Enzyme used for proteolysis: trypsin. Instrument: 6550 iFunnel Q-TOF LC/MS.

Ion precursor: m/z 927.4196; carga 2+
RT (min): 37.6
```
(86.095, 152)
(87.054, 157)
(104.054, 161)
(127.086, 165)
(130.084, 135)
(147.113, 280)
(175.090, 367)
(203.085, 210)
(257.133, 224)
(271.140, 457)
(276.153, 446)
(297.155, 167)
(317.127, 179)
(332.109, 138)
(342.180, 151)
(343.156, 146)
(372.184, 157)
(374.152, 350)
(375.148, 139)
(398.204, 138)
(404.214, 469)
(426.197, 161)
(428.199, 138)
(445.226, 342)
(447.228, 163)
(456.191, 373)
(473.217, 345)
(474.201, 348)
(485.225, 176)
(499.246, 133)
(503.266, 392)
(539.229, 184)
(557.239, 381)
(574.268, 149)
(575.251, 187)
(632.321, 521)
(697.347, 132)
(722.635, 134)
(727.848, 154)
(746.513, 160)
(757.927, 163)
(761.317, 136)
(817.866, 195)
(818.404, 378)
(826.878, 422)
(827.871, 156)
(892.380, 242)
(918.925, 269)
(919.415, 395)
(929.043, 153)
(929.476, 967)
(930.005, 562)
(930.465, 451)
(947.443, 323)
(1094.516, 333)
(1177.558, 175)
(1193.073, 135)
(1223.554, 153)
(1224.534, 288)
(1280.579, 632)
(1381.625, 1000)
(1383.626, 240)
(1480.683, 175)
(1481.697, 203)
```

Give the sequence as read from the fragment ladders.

Neutral mass 1852.825 Da (precursor m/z 927.4196, 2+).

Beginning at water plus a proton (19.018), read the y ions from the C-terminus:
y1 147.113: +128.095 = K
y2 276.153: +129.040 = E
y3 404.214: +128.061 = Q
y5 632.321: +228.107 = a gap that may be D + L/I, or E + V, or M + P (this step gives no order)
y6 818.404: +186.083 = W
y7 947.443: +129.039 = E
y8 1094.516: +147.073 = F
y9 1223.554: +129.038 = E
y10 1280.579: +57.025 = G
y11 1381.625: +101.046 = T
y12 1480.683: +99.058 = V
The whole peptide (MH+) lies 373.15 above the last y ion, matching a gap, not read here

Here is the b series, read from the N-terminus and starting from a proton (1.007):
b2 203.085: +202.078 = a gap that may be A + M, or C + V, or D + S, or T + T (this step gives no order)
b3 317.127: +114.042 = N
b4 374.152: +57.025 = G
b5 473.217: +99.065 = V
b6 574.268: +101.051 = T

That gives [gap 202.078]NGVTGEFEW[gap 228.107]QEK; these steps do not settle the rest.

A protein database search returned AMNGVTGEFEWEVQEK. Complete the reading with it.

The gap of 202.078 is AM, calculated 202.078.
The gap of 228.107 is EV, calculated 228.111.
Total: 1852.830 Da calculated, 1852.825 Da from the precursor.

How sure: very strong, 99%
Interpreted peaks:
m/z 87.054: imm N
m/z 104.054: imm M
m/z 130.084: y1-NH3
m/z 147.113: y1
m/z 175.090: a2
m/z 203.085: b2
m/z 271.140: internal-NGV
m/z 276.153: y2
m/z 317.127: b3
m/z 374.152: b4
m/z 404.214: y3
m/z 456.191: b5-NH3
m/z 473.217: b5
m/z 557.239: b6-NH3
m/z 574.268: b6
m/z 632.321: y5
m/z 817.866: y14-NH3++
m/z 818.404: y6
m/z 947.443: y7
m/z 1094.516: y8
m/z 1223.554: y9
m/z 1280.579: y10
m/z 1381.625: y11
m/z 1480.683: y12
m/z 1481.697: y12 M+1